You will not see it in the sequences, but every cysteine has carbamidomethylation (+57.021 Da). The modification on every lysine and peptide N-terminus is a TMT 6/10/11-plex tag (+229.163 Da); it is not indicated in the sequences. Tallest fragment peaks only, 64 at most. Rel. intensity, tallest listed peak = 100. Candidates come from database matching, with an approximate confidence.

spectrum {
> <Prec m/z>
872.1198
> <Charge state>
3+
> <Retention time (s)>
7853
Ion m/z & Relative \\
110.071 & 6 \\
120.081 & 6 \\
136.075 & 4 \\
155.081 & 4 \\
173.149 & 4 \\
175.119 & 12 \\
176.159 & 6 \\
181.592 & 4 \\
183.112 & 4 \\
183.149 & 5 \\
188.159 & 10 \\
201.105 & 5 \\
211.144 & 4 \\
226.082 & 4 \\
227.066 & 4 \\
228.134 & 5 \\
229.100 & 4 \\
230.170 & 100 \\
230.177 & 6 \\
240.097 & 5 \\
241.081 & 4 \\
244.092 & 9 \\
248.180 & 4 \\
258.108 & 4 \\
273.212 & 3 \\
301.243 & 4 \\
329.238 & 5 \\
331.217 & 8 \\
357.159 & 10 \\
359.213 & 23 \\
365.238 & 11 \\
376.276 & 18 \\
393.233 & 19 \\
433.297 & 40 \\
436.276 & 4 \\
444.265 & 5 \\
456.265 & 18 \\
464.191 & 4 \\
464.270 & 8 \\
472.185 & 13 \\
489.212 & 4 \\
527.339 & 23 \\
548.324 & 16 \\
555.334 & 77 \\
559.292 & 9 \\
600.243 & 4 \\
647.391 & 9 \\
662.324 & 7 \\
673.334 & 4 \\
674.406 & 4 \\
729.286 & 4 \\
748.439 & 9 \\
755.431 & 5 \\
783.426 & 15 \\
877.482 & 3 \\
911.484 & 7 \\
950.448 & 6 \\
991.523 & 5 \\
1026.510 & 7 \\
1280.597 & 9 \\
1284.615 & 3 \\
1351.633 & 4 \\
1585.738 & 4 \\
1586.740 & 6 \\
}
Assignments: 376.28: y1 +K | 433.30: y2 +G | 548.32: y3 +D | 647.39: y4 +V | 748.44: y5 +T | 877.48: y6 +E | 991.52: y7 +N | 359.21: b1 +E | 456.27: b2 +P | 555.33: b3 +V | 783.43: b5 +PM | 911.48: b6 +Q | 1026.51: b7 +D | 331.22: a1 | 527.34: a3 | 755.43: a5 | 201.11: int(PM-CO) | 228.13: int(QV) | 229.10: int(PM) | 240.10: int(QE-H2O) | 244.09: int(QD) | 258.11: int(QE) | 357.16: int(PMQ) | 472.19: int(PMQD) | 600.24: int(PMQDQ) | 729.29: int(PMQDQE) | 230.17: whole tag
Proposed peptide: EPVPMQDQEQVLNETVDGK
Chance of being right: 0.99
Mods: only the fixed ones
Formula: C106[13C]8H186N26[15N]2O39S
Calculated mass: 2613.3362 Da
Error: +0.5 ppm
Intensity explained: 67%
Observed mass: 2613.338 Da

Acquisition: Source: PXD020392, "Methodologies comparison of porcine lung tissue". Taxon: Sus scrofa domesticus. The proteins underwent trypsin digestion. These are HCD spectra acquired on Orbitrap Fusion Lumos.